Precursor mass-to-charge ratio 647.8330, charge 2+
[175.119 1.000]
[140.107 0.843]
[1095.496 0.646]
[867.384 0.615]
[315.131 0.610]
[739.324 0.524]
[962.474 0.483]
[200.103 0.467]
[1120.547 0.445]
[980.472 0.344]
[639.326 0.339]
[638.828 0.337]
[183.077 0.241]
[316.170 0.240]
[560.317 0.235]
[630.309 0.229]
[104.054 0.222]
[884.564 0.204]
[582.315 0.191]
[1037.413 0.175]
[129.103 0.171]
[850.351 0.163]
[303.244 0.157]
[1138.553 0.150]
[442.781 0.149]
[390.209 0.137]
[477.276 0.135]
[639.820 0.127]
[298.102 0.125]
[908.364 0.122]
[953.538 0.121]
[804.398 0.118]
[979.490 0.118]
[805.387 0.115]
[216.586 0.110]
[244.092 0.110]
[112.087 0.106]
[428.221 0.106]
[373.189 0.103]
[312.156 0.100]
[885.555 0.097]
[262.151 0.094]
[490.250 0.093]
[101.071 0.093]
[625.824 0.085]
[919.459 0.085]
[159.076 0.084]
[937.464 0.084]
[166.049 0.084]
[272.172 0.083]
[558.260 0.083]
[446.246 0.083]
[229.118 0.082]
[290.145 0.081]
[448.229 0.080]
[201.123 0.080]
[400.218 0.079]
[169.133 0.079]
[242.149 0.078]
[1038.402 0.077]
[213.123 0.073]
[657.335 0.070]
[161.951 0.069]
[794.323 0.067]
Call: MK[Propionyl]GTFVERDR
Reliability: fairly high, 90%
Alternative assignments: none
Elemental formula: C55H91N17O17S | Monoisotopic mass: 1293.6500 Da | Precursor error: +1.2 ppm | Matched intensity: 32% | Bonds covered: 6 of 9 | From protein: U1 small nuclear ribonucleoprotein A (SNRPA, P09012) | Species: Homo sapiens | Neutral mass: 1293.651 Da | Stretches of unproven order: T4-E7
Labelled peaks:
| m/z | ion |
|---|---|
| 104.05 | imm(M) |
| 112.09 | imm(R-NH3) |
| 175.12 | y(1) |
| 290.15 | y(2) |
| 316.17 | b(2) |
| 373.19 | b(3) |
| 446.25 | y(3) |
| 490.25 | y(8)++ |
| 558.26 | y(4)-NH3 |
| 582.32 | y(9)++ |
| 638.83 | precursor-H2O++ |
| 639.33 | precursor-NH3++ |
| 657.34 | y(5)-NH3 |
| 804.40 | y(6)-NH3 |
| 962.47 | y(8)-NH3 |
| 979.49 | y(8) |
| 1120.55 | b(9) |

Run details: Sampled organism(s): Homo sapiens. Conditions of this sample: strain: U2OS; material: cells (histone gel bands from total extract). Protease for the digest: trypsin. MS instrument: Q Exactive HF | fragmentation: HCD.